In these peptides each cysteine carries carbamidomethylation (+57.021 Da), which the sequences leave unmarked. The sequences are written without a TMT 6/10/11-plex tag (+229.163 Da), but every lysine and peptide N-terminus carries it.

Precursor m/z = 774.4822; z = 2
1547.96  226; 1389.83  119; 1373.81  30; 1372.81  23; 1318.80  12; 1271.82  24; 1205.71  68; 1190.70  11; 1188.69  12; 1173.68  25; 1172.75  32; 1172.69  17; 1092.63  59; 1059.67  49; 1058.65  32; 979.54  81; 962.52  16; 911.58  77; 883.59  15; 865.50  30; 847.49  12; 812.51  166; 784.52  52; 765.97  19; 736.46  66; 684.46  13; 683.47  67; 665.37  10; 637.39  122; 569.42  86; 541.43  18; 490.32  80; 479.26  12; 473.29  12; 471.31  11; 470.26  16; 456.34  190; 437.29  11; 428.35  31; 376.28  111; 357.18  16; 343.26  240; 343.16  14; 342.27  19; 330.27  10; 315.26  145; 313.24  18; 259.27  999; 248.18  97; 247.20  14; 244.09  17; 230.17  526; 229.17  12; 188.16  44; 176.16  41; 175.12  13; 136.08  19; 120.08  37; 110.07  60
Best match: ILLNEVFNK, high, 99%
Elemental formula: C67[13C]8H124N14[15N]2O18; Calculated mass: 1546.9489 Da; Precursor mass error: +0.6 ppm; Protein's organism: Bacillus subtilis
Fragment annotation:
mz,ion
376.28,y1
490.32,y2
637.39,y3
736.46,y4
865.50,y5
979.54,y6
1092.63,y7
1205.71,y8
343.26,b1
456.34,b2
569.42,b3
683.47,b4
812.51,b5
911.58,b6
1058.65,b7
1172.69,b8
473.29,y2-NH3
847.49,y5-H2O
962.52,y6-NH3
1188.69,y8-NH3
315.26,a1
428.35,a2
541.43,a3
784.52,a5
883.59,a6
765.97,precursor-NH3²⁺
1547.96,precursor
244.09,int(NE)
343.16,int(NEV)
357.18,int(LNE)
470.26,int(LLNE)
120.08,F immonium
230.17,cleaved tag

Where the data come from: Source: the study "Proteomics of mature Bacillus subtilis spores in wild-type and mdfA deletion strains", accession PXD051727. Sample origin: Bacillus subtilis PY79. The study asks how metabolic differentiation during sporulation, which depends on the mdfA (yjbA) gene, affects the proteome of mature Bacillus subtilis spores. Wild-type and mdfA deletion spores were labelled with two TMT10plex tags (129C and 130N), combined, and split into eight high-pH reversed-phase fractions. Experimental condition: strain: PY79; material: mature spores; extract: high pH reversed-phase peptide fraction; fraction: 7. Digestion: trypsin. What were the spectra measured on? Orbitrap Fusion.